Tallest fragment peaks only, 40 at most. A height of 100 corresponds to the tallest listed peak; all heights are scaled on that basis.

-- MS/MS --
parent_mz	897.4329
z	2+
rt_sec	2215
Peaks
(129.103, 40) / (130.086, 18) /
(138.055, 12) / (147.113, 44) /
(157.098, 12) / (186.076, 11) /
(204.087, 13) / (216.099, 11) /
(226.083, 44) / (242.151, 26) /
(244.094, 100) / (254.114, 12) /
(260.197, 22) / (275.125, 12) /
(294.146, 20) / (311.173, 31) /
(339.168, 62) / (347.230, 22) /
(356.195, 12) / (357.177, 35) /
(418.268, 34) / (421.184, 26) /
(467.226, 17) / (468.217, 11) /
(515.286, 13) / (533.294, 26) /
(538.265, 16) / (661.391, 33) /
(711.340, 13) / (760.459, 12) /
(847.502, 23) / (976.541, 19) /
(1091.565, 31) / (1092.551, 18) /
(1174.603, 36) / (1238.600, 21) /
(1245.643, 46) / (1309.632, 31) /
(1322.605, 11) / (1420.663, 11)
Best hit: ENLQAM(+15.99)DESVKDASLK
Reliability: 90%
Modified residues: oxidation on M6; Monoisotopic mass: 1792.8513 Da; Precursor mass error: -0.0 ppm; Matched intensity: 79%; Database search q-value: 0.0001
Peak annotations: y1-H2O at 129.103; y1-NH3 at 130.086; y1 at 147.113; a2 at 216.099; b2-H2O at 226.083; LQ internal at 242.151; b2 at 244.094; y2 at 260.197; b3-H2O at 339.168; y3 at 347.230; NLQ internal at 356.195; b3 at 357.177; y4 at 418.268; b4-H2O at 467.226; b4-NH3 at 468.217; y5-H2O at 515.286; y5 at 533.294; b5-H2O at 538.265; y6 at 661.391; y7 at 760.459; y9 at 976.541; y10 at 1091.565; y11-CH4SO at 1174.603; y11 at 1238.600; y12-CH4SO at 1245.643; y12 at 1309.632; y13-NH3 at 1420.663

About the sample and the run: Organisms in this study: Candidatus Kuenenia stuttgartensis and Candidatus Brocadia sapporoensis. Sample details: material: enrichment culture biomass. Digested with trypsin. How were the spectra acquired? On Q Exactive, using HCD.